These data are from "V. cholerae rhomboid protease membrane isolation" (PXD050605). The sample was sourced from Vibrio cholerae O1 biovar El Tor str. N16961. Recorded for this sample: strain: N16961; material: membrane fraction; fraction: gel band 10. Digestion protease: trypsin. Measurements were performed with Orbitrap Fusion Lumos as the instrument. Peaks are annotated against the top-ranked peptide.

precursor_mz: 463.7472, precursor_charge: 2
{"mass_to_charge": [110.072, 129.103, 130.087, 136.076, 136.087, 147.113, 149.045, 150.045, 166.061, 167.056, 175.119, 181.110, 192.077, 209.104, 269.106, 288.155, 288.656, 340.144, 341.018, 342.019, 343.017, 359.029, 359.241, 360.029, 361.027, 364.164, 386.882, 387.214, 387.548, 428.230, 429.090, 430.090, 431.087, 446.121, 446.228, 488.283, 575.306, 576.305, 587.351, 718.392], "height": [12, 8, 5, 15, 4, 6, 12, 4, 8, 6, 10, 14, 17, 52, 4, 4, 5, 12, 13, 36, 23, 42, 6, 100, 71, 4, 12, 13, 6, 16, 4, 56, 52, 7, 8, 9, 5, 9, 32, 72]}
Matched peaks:
y6: 718.392
b2: 209.104
y5: 587.351
y7++: 428.230
a2: 181.110
H immonium: 110.072
b3: 340.144
y1: 175.119
y4: 488.283
y3: 359.241
Matches: {"AHMVELAR": "99%"}
Modified residues: none | Chemical formula: C39H67N13O11S | Explained intensity: 30% | Backbone bonds with an ion: 6 of 7 | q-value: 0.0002 | Taxon: Vibrio cholerae | Observed mass: 925.480 Da | Residues the ladder does not order: L6-A7